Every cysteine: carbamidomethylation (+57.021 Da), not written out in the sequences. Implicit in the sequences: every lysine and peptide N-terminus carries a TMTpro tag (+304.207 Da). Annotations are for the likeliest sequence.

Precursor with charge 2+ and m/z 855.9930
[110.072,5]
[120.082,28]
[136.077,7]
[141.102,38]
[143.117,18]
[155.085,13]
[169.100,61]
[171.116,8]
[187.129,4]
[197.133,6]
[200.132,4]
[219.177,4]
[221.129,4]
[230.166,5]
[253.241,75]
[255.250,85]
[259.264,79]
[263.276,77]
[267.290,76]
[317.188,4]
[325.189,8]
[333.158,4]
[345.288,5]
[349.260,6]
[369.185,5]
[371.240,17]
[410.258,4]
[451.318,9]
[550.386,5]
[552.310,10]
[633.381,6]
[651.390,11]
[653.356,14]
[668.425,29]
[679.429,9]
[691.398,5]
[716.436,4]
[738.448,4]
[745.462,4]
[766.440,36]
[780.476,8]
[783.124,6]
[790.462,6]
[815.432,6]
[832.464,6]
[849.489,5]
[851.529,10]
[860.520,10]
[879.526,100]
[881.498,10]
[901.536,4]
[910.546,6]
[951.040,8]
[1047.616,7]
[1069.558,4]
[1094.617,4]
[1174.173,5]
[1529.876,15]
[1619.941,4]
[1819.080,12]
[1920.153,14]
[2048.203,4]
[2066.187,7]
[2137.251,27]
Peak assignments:
832.464 y8
653.356 b3
766.440 b4
879.526 b5
1047.616 b7
815.432 y8-NH3
738.448 a4
851.529 a5
325.189 int PAVG
552.310 int PAVGLN
120.082 immonium F
136.077 immonium Y
Proposed sequence: SFNLIPAVGLNVY
Estimated confidence: 50%
Also possible: none of these (prob. 50%)
Measured neutral mass: 1709.971 Da

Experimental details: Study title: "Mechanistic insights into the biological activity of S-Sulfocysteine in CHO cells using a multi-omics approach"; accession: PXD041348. The sample comes from Cricetulus griseus. Conditions of this sample: run type: fraction series; strain: CHO-K1 GS; material: cells; extract: tryptic peptides, high pH reversed-phase fraction; fraction: fraction 4. Proteolysis was carried out with trypsin. The experiment used timsTOF Pro as its mass spectrometer.